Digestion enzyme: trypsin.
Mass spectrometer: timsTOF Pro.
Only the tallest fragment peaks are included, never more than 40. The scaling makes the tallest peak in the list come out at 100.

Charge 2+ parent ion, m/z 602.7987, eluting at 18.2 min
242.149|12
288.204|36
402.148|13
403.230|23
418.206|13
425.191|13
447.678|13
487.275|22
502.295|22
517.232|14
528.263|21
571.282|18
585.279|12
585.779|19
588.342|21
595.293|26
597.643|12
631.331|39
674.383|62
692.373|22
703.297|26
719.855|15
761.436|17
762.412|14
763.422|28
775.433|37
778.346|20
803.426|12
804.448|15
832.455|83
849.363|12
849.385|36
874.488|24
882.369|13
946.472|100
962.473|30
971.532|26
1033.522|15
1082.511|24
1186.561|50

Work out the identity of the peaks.
y2 at 288.204, y3 at 403.230, y4 at 502.295, y6 at 674.383, y7 at 775.433, y8 at 832.455, y10 at 1033.522, b8 at 703.297

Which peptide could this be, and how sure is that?
  NGSNGTATVDLR [99%]

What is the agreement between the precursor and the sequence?
The expected m/z is 602.7995, making the error -1.3 ppm.

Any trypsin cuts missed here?
Missed sites: 0.